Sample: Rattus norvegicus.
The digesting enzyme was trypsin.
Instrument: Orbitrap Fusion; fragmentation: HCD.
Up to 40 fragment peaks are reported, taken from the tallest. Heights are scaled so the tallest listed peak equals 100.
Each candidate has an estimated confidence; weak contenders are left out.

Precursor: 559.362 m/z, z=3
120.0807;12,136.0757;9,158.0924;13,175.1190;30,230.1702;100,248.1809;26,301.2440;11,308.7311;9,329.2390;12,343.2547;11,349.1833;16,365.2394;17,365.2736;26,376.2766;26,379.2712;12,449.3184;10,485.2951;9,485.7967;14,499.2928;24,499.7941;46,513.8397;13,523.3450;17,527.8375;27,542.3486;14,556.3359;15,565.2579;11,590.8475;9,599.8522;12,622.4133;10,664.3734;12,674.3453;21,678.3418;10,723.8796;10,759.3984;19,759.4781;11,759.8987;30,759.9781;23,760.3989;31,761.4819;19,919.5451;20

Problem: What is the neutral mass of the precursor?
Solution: It is 1675.064 Da, since (m/z − 1.00728) × 3 gives that value.

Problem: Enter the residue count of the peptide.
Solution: Its length is 9 residues.

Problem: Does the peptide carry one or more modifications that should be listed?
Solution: Yes. To report: a TMT 6/10/11-plex tag on the N-terminus, a TMT 6/10/11-plex tag on K2 and a TMT 6/10/11-plex tag on K9.

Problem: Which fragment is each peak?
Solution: 376.2766 (y1), 523.3450 (y2), 622.4133 (y3), 919.5451 (y6), 379.2712 (b3(2+)), 527.8375 (b6(2+)), 120.0807 (imm F), 230.1702 (tag ion)

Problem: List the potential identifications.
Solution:
1. (tmt)-GK(tmt)LPAEVFK(tmt) | 99%

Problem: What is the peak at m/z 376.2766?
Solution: mz=376.2766; ion=y1; description=the last residue (K), charge 1+

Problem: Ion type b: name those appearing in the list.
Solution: b3 and b6.

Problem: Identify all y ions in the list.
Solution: y1, y2, y3 and y6.